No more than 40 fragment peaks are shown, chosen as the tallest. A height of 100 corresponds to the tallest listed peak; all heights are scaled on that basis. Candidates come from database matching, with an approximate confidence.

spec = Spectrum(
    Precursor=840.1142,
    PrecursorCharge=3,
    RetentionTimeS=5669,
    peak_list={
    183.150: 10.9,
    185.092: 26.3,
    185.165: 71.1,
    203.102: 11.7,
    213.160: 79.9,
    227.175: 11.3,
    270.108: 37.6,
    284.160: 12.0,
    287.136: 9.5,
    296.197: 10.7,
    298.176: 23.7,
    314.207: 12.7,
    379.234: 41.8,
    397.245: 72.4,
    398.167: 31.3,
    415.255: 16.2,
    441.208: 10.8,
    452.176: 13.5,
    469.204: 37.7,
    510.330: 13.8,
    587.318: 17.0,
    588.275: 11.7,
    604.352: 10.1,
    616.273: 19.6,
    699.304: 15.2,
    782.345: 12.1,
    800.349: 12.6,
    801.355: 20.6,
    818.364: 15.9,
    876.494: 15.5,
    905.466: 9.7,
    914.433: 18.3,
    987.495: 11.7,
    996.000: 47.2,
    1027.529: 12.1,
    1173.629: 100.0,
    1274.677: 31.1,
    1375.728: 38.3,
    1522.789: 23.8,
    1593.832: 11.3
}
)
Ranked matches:
1. IVTTIPGDQAFTTPAESK[Carbamidomethyl]C[Carbamidomethyl]ALLK [0.70]
Peak identities: 185.092 internal-TT-H2O | 185.165 a2 | 203.102 internal-TT | 213.160 b2 | 227.175 internal-LL | 270.108 internal-PGD | 296.197 b3-H2O | 314.207 b3 | 397.245 b4-H2O | 398.167 internal-PGDQ | 415.255 b4 | 469.204 internal-PGDQA | 510.330 b5-H2O | 587.318 y10(2+) | 604.352 y5 | 616.273 internal-PGDQAF | 876.494 y7 | 996.000 y18(2+) | 1173.629 y10 | 1274.677 y11 | 1375.728 y12 | 1522.789 y13 | 1593.832 y14

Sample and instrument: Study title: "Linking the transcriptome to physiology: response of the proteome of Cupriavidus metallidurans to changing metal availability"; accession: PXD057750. Species of origin: Cupriavidus metallidurans CH34. Experimental condition: medium: Tris-buffered mineral salt medium with sodium gluconate. The peptides come from proteins digested with trypsin. Spectra were acquired by HCD fragmentation; the instrument was Orbitrap Exploris 480.